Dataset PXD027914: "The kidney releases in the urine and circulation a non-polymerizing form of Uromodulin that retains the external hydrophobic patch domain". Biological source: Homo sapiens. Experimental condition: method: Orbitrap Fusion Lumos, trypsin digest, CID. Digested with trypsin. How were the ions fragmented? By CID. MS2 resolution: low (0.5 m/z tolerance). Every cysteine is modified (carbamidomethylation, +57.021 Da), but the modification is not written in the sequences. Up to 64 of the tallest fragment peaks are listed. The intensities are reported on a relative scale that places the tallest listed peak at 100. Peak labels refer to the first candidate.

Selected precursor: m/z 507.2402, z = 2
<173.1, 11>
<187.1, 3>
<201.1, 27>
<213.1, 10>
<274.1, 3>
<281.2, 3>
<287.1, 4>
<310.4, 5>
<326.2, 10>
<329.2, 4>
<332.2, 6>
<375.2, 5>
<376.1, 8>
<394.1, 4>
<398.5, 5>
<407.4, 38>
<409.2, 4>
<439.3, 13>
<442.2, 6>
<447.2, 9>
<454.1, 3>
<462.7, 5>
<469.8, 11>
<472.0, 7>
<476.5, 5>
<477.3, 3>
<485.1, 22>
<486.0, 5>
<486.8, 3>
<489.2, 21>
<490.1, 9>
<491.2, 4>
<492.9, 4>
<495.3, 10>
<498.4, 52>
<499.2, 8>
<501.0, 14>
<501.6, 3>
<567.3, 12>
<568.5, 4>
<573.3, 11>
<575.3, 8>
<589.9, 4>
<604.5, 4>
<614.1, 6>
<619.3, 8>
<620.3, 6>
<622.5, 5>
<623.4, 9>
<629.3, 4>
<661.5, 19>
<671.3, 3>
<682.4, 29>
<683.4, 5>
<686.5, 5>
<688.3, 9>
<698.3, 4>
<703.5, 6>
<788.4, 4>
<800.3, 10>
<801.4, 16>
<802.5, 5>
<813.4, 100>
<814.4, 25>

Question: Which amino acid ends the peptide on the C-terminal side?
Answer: G = glycine.

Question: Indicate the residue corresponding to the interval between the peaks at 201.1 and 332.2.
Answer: It works out to 131.1, which fits methionine (M) (residue mass 131.0).

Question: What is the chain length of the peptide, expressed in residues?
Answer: Its length is 9 residues.

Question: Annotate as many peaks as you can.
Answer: 213.1 (y2 +HG), 326.2 (y3 +L), 439.3 (y4 +I), 567.3 (y5 +Q), 682.4 (y6 +D), 813.4 (y7 +M), 407.4 (y7++), 201.1 (b2 +AE), 332.2 (b3 +M), 447.2 (b4 +D), 575.3 (b5 +Q), 688.3 (b6 +I), 801.4 (b7 +L), 469.8 (b8++ +H), 671.3 (b6-NH3), 173.1 (a2), 498.4 (precursor-H2O++), 568.5 (y5 isotope), 683.4 (y6 isotope), 802.5 (b7 isotope), 814.4 (y7 isotope)

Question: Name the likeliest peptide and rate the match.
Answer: AEMDQILHG
Estimated confidence: firm, 99%

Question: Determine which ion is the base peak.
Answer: The ion at m/z 813.4 is y7, corresponding to the last 7 residues (MDQILHG), charge 1+.

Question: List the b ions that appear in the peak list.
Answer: b2, b3, b4, b5, b6, b7 and b8.

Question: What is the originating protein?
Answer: Argininosuccinate lyase (ASL, P04424), residues 58 to 66.